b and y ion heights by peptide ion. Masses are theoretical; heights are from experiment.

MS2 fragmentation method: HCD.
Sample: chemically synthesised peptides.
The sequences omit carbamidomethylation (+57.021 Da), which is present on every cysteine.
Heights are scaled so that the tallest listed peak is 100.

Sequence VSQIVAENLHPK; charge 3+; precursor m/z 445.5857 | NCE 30
147.1128(41) (y1)
187.1077(34) (b2)
191.1159(2) (y3++)
244.1656(74) (y2)
304.6794(3) (y5++)
315.1663(22) (b3)
369.2007(5) (y6++)
381.2245(30) (y3)
404.7192(20) (y7++)
428.2504(26) (b4)
454.2534(20) (y8++)
494.3085(10) (y4)
510.7955(12) (y9++)
574.8248(4) (y10++)
598.3559(3) (b6)
608.3515(35) (y5)
618.3408(11) (y11++)
737.3940(39) (y6)
808.4312(100) (y7)
907.4996(56) (y8)
1020.5837(23) (y9)

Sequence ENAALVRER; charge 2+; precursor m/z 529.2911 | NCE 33
175.1190(100) (y1)
244.0928(39) (b2)
280.1692(4) (y4++)
304.1616(17) (y2)
315.1299(27) (b3)
336.7112(6) (y5++)
372.2298(11) (y6++)
386.1670(17) (b4)
407.7483(22) (y7++)
460.2627(8) (y3)
464.7698(79) (y8++)
499.2511(3) (b5)
559.3311(13) (y4)
598.3195(3) (b6)
672.4152(16) (y5)
743.4523(13) (y6)
754.4206(19) (b7)
814.4894(14) (y7)
883.4632(46) (b8)

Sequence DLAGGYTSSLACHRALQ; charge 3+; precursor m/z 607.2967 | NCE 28
147.0764(5) (y1)
229.1183(37) (b2)
260.1605(2) (y2)
300.1554(7) (b3)
357.1768(1) (b4)
484.7584(1) (y8++)
487.2987(3) (y4)
528.2744(2) (y9++)
571.7904(5) (y10++)
622.3142(14) (y11++)
624.3576(4) (y5)
667.2957(2) (b13++)
703.8459(6) (y12++)
732.3566(14) (y13++)
760.8674(66) (y14++)
784.3882(7) (y6)
796.3859(100) (y15++)
855.4254(10) (y7)
968.5095(5) (y8)
1055.5415(4) (y9)
1142.5735(5) (y10)
1243.6212(3) (y11)